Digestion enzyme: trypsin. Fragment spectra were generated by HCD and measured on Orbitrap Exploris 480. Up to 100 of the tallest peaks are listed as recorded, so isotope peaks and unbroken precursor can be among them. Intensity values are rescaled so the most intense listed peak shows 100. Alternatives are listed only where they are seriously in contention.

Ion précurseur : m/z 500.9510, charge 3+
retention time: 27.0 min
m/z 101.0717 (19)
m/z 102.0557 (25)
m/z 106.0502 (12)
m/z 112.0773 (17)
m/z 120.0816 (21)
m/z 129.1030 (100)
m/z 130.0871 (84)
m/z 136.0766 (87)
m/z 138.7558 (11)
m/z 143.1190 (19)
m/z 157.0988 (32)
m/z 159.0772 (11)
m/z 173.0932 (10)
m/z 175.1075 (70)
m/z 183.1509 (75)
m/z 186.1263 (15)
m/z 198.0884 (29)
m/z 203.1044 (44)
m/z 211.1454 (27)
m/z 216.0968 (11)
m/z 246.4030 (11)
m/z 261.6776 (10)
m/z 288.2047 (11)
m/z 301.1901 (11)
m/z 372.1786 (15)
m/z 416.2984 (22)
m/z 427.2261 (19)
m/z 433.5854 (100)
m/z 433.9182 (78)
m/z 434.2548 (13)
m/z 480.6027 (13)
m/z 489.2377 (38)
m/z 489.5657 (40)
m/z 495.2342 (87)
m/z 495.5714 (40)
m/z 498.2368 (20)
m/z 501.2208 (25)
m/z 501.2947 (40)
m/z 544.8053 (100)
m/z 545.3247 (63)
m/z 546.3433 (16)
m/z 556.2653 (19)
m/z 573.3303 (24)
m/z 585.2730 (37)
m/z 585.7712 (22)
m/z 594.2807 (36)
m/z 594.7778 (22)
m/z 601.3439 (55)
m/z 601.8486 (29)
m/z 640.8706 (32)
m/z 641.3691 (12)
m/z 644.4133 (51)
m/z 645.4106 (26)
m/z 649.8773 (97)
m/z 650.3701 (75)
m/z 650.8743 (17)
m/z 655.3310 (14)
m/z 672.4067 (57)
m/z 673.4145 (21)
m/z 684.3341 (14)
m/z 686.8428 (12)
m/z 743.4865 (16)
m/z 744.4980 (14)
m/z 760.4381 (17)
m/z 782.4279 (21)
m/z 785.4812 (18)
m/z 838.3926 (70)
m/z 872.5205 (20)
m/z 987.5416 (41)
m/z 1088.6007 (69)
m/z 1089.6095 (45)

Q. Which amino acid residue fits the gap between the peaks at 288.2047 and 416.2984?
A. They sit 128.0937 apart, and that matches lysine (K) (residue mass 128.0950).

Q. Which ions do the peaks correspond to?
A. 288.2047 y2, 416.2984 y3, 644.4133 y5, 743.4865 y6, 872.5205 y7, 987.5416 y8, 1088.6007 y9, 544.8053 y9++, 601.3439 y10++, 649.8773 y11++, 433.5854 y11+++, 203.1044 b2, 640.8706 y11-H2O++, 175.1075 a2, 556.2653 internal PLTDE, 655.3310 internal PLTDEV, 102.0557 immonium E, 433.9182 y11+++ isotope, 434.2548 y11+++ 2nd isotope, 601.8486 y10++ isotope, 641.3691 y11-H2O++ isotope, 645.4106 y5 isotope, 1089.6095 y9 isotope

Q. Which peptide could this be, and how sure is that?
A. TTPLTDEVVEKLR
Conf.: 0.99